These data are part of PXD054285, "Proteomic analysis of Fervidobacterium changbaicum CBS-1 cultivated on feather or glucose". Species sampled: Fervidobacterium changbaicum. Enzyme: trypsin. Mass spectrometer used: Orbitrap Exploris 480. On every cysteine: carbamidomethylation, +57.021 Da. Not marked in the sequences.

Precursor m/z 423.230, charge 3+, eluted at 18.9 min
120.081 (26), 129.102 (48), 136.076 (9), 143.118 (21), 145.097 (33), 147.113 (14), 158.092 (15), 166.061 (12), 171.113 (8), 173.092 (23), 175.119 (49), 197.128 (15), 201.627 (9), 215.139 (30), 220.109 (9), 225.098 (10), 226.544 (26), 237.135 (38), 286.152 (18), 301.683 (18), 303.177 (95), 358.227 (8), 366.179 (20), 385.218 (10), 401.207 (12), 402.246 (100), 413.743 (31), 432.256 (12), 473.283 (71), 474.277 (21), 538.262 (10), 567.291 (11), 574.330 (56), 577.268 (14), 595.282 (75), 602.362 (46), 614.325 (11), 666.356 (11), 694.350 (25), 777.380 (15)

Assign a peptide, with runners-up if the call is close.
{"VHETAGVTAVGAR": "99%"}

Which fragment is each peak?
402.246 y4; 303.177 y3; 595.282 b6; 473.283 y5; 574.330 y6; 175.119 y1; 237.135 b2; 145.097 int TA-CO; 694.350 b7; 173.092 int TA; 143.118 int AV-CO; 366.179 b3; 286.152 y3-NH3; 158.092 y1-NH3; 577.268 b6-H2O; 666.356 a7; 567.291 a6; 385.218 y4-NH3; 538.262 b5; 201.627 y4++; 171.113 int AV

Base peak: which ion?
The signal at m/z 402.246 is annotated y4: the last 4 residues (VGAR), charge 1+.

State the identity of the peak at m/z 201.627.
The peak at m/z 201.627 is assigned to y4++, which represents the last 4 residues (VGAR), charge 2+.

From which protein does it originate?
glutamate formimidoyltransferase (ftcD, A0ABX5QQN5), residues 166 to 178.